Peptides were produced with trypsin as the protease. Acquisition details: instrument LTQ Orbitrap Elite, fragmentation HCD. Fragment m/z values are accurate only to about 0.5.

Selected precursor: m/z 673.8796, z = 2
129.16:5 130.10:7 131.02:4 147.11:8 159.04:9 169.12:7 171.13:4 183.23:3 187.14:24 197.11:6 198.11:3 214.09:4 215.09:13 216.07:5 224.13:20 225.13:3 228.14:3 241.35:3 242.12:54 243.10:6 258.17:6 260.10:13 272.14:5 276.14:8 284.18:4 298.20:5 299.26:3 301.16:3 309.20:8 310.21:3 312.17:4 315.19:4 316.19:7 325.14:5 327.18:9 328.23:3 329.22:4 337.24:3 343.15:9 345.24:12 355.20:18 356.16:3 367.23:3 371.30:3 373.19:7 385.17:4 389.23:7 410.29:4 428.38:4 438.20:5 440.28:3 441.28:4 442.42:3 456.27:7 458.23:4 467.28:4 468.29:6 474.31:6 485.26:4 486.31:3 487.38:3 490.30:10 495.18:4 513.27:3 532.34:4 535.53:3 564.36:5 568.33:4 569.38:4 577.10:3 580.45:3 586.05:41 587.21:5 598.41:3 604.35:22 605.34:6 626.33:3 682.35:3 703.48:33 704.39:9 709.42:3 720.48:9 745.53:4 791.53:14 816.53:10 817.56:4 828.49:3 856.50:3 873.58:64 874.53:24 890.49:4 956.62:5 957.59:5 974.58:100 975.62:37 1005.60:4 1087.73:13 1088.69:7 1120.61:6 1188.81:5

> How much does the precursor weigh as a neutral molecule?
Computed: 1345.745 Da. Method: (m/z − 1.00728) × 2.

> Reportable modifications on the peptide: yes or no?
No modifications to list.

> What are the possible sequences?
ASTITGIVNTLEK (high, 99%)

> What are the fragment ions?
y9+ (974.58) | y8+ (873.58) | b3-H2O+ (242.12) | y11-H2O++ (586.05) | y9+ isotope (975.62) | y6+ (703.48) | y8+ isotope (874.53) | y5+ (604.35) | b4-H2O+ (355.20) | b3+ (260.10) | y10+ (1087.73) | a4+ (345.24) | y7+ (816.53) | y4+ (490.30) | y6+ isotope (704.39) | b2+ (159.04) | y2+ (276.14) | y1+ (147.11) | y1-NH3+ (130.10) | y10+ isotope (1088.69) | b4+ (373.19) | b5-H2O+ (456.27) | y3+ (389.23) | b5+ (474.31) | y2-H2O+ (258.17) | y5+ isotope (605.34) | y1-H2O+ (129.16) | y9-H2O+ (956.62) | y7+ isotope (817.56) | b7-H2O+ (626.33) | y8-NH3+ (856.50) | b6-H2O+ (513.27) | y3-H2O+ (371.30) | b4-H2O+ isotope (356.16)

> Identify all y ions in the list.
y1, y2, y3, y4, y5, y6, y7, y8, y9 and y10.